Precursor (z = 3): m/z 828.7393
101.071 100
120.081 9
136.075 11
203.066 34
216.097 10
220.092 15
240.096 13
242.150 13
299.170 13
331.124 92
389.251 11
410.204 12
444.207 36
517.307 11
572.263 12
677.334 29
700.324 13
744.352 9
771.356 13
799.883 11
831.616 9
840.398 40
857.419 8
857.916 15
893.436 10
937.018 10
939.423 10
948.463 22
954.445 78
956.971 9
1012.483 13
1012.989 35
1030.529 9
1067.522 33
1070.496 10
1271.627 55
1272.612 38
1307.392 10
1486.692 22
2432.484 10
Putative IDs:
1. SDQLQQAVQSQGFIN(deam)YC(cam)QKKI [0.60]
2. SDQLQQAVQSQGFINYC(cam)Q(deam)KKI [0.25]
From protein: Protein transport protein Sec31A (SEC31A, O94979)
Location: 442-462
Species: Homo sapiens
Ions assigned (first sequence):
imm. Q	101.071
b3	331.124
y10	1271.627
b4	444.207
b2	203.066
b10-H2O	1067.522
y16-NH3 2+	948.463
y14 2+ iso1	857.916
y17-NH3 2+	1012.483
internal-QAV	299.170
b6	700.324
b7	771.356
b5	572.263
imm. Y	136.075
imm. F	120.081
y16 2+	956.971
y14 2+	857.419

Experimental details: The material is from Homo sapiens. Sample conditions: extract: diGly (K-epsilon-GG) ubiquitin remnant enrichment; method: triplex SILAC (light/medium/heavy), basic reversed-phase fractionation, Q Exactive; silac mix: light DMSO, medium lenalidomide 1 uM, heavy lenalidomide 10 uM; fraction: 4. Fragment ions were generated by HCD.